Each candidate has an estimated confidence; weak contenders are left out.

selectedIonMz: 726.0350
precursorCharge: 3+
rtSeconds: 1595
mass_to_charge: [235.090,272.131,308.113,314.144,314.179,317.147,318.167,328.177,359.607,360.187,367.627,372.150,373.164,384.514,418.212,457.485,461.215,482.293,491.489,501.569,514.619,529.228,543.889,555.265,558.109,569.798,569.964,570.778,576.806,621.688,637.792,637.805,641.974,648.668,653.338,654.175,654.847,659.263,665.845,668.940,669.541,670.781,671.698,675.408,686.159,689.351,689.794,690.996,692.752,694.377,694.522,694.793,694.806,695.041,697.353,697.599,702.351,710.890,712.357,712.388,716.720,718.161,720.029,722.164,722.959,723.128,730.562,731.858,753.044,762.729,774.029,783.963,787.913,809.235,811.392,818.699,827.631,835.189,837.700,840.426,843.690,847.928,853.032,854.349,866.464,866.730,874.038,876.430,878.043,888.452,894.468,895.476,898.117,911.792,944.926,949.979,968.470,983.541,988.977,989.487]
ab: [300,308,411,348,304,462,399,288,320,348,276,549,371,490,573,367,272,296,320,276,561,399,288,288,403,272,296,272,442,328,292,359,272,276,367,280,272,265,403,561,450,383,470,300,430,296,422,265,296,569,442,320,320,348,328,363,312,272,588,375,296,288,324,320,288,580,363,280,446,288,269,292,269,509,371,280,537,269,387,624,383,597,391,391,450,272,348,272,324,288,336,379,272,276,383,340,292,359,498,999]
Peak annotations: 235.090 -> y2 +SE, 372.150 -> y3 +H, 328.177 -> y6²⁺ +ALV, 712.357 -> y7 +G, 840.426 -> y9 +GA, 968.470 -> y10 +Q, 988.977 -> y20²⁺, 702.351 -> y21³⁺ +K, 314.179 -> b3 +AKN, 697.353 -> b14²⁺, 894.468 -> b19-NH3²⁺, 720.029 -> parent-H2O³⁺, 989.487 -> y20²⁺ isotope
Interpretation: AKNFGPKGFGFGQGAGALVHSE (90%)
Molecular formula: C99H146N28O28
Share of listed intensity explained: 16%
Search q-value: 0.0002
Measured neutral mass: 2175.083 Da

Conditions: The sample is from Mus musculus. The sample: material: cerebellum; extract: endogenous peptide extract. Digestion enzyme: none used. Spectra were acquired on timsTOF HT.